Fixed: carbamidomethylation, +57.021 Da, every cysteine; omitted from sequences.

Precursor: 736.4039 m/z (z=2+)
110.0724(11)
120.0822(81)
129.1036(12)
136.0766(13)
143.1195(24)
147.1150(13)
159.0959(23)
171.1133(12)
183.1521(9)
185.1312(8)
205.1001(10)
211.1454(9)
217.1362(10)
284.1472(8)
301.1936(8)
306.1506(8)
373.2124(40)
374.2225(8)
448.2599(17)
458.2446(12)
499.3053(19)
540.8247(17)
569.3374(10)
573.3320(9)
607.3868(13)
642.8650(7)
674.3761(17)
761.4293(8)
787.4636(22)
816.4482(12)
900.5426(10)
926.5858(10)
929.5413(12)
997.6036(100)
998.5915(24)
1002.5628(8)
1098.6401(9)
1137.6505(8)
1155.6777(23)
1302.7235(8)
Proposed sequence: LDWQIDVDLLNK, 0.75
Matched peaks:
129.1036 y1-H2O
147.1150 y1
816.4482 y7
929.5413 y8

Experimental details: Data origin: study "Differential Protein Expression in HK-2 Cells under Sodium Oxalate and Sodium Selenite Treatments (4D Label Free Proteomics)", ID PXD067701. Organism: Homo sapiens. Recorded for this sample: strain: HK-2; material: cells. Digestion protease: trypsin. Instrument: Q Exactive; fragmentation: HCD.